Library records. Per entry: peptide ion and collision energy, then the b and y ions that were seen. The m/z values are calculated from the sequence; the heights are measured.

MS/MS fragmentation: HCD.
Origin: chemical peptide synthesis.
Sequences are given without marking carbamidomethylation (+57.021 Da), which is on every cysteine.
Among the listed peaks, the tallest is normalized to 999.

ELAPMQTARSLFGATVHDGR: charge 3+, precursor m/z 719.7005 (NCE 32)
175.119 60 y1
232.140 330 y2
242.617 50 y4(2+)
243.134 290 b2
314.171 50 b3
342.675 20 y6(2+)
347.167 50 y3
406.704 20 y8(2+)
480.238 40 y9(2+)
484.226 100 y4
583.295 50 y5
684.342 70 y6
693.865 70 y13(2+)
744.389 170 y14(2+)
755.379 50 y7
808.419 260 y15(2+)
812.401 150 y8
873.939 280 y16(2+)
922.465 999 y17(2+)
957.984 420 y18(2+)
959.469 130 y9

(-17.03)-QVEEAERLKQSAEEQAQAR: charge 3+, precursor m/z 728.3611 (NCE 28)
175.119 220 y1
211.108 230 b2
246.156 140 y2
340.150 260 b3
374.215 220 y3
445.252 490 y4
469.193 220 b4
540.230 110 b5
559.265 150 y10(2+)
573.310 589 y5
597.809 440 b10(2+)
623.313 220 y11(2+)
641.325 290 b11(2+)
676.844 210 b12(2+)
702.353 859 y6
741.365 250 b13(2+)
757.905 280 y13(2+)
805.886 170 b14(2+)
822.427 230 y14(2+)
825.374 220 b7
831.396 849 y7
857.945 440 y15(2+)
869.916 90 b15(2+)
902.433 470 y8
905.434 60 b16(2+)
922.466 270 y16(2+)
938.458 470 b8
969.464 70 b17(2+)
986.988 150 y17(2+)
989.465 999 y9
1066.553 609 b9
1117.523 290 y10

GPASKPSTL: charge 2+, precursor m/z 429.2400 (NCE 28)
132.102 170 y1
155.081 529 b2
226.119 160 b3
233.150 80 y2
313.151 70 b4
363.693 10 b8(2+)
400.729 500 y8(2+)
417.234 460 y4
441.246 40 b5
545.329 140 y5
625.330 50 b7
632.361 480 y6
703.398 999 y7
726.378 170 b8

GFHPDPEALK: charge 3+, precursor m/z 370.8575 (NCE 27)
147.113 589 y1
205.097 20 b2
260.197 230 y2
277.622 140 b5(2+)
279.168 240 y5(2+)
326.148 70 b6(2+)
331.234 519 y3
342.156 529 b3
385.208 30 y7(2+)
439.209 30 b4
453.738 70 y8(2+)
460.277 210 y4
527.272 20 y9(2+)
554.236 999 b5
557.329 270 y5
651.289 190 b6
672.356 20 y6
769.409 100 y7
780.331 60 b7
851.368 10 b8

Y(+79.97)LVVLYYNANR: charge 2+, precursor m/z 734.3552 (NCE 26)
175.119 50 y1
289.162 30 y2
357.121 509 b2
360.199 30 y3
456.189 689 b3
474.242 100 y4
555.258 310 b4
637.305 370 y5
668.342 130 b5
800.369 809 y6
831.405 40 b6
913.453 999 y7
1012.521 719 y8
1111.589 170 y9

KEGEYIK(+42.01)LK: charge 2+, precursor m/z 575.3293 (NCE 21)
147.113 135 y1
258.145 94 b2
260.197 83 y2
430.302 94 y3
444.209 62 b4
445.735 52 b7(2+)
543.386 31 y4
607.272 31 b5
706.450 135 y5
720.356 73 b6
835.492 31 y6
890.462 146 b7
892.514 593 y7
1003.546 281 b8
1021.556 999 y8

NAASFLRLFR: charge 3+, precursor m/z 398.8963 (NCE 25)
175.119 30 y1
186.087 80 b2
257.124 10 b3
296.190 40 y4(2+)
322.187 10 y2
352.732 220 y5(2+)
426.266 150 y6(2+)
435.271 30 y3
469.782 519 y7(2+)
505.301 999 y8(2+)
540.819 360 y9(2+)

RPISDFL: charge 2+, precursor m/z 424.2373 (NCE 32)
132.102 220 y1
254.161 30 b2
279.170 40 y2
367.245 60 b3
454.277 30 b4
569.304 999 b5
716.373 180 b6

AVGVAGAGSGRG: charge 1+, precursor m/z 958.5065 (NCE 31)
228.134 408 b3
327.203 253 b4
433.215 225 y5
455.261 267 b6
504.252 324 y6
526.298 436 b7
632.311 253 y8
670.352 211 b9
788.401 253 y10
883.474 999 b11

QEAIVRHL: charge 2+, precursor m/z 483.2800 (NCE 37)
132.102 380 y1
258.108 150 b2
262.669 50 y4(2+)
269.161 370 y2
329.146 110 b3
349.203 120 b6(2+)
354.729 70 y6(2+)
417.733 130 b7(2+)
425.262 310 y3
524.330 869 y4
637.414 450 y5
708.452 999 y6
837.494 170 y7

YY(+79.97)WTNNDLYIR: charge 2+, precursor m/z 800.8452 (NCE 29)
175.119 180 y1
288.203 150 y2
407.100 999 b2
451.266 180 y3
564.350 160 y4
593.180 210 b3
679.377 120 y5
694.227 80 b4
793.420 180 y6
907.463 360 y7
1008.511 599 y8
1194.590 629 y9
1437.620 80 y10

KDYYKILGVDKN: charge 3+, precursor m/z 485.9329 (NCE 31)
133.061 386 y1
244.129 701 b2
261.156 263 y2
323.182 105 y6(2+)
349.679 35 b5(2+)
376.183 333 y3
379.724 35 y7(2+)
406.221 281 b6(2+)
407.193 123 b3
443.771 53 y8(2+)
462.763 158 b7(2+)
475.251 158 y4
525.303 105 y9(2+)
532.273 999 y5
540.808 35 b9(2+)
570.256 281 b4
598.322 123 b10(2+)
606.835 193 y10(2+)
645.357 666 y6
662.369 70 b11(2+)
664.348 333 y11(2+)
698.351 526 b5
758.441 140 y7
811.435 193 b6
886.536 35 y8
924.519 35 b7
1049.599 35 y9
1080.609 35 b9

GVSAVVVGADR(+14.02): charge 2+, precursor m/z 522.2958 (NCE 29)
157.097 160 b2
189.135 160 y1
244.129 110 b3
304.162 30 y2
315.166 250 b4
375.199 60 y3
414.235 240 b5
432.220 549 y4
513.303 180 b6
531.289 689 y5
630.357 999 y6
729.425 420 y7
800.462 140 y8
887.495 290 y9

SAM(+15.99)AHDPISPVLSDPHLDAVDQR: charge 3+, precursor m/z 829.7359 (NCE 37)
159.076 40 b2
175.119 90 y1
303.178 999 y2
306.112 80 b3
377.149 40 b4
418.204 40 y3
477.244 240 y8(2+)
514.208 80 b5
517.273 40 y4
525.770 270 y9(2+)
588.310 290 y5
629.235 310 b6
683.341 20 y12(2+)
703.337 280 y6
726.288 30 b7
781.402 50 y14(2+)
816.421 410 y7
824.918 20 y15(2+)
839.372 60 b8
926.404 80 b9
929.987 10 y17(2+)
953.480 110 y8
1050.533 509 y9
1122.525 40 b11
1165.560 40 y10
1252.592 80 y11
1365.676 50 y12
1437.668 20 b14
1561.797 30 y14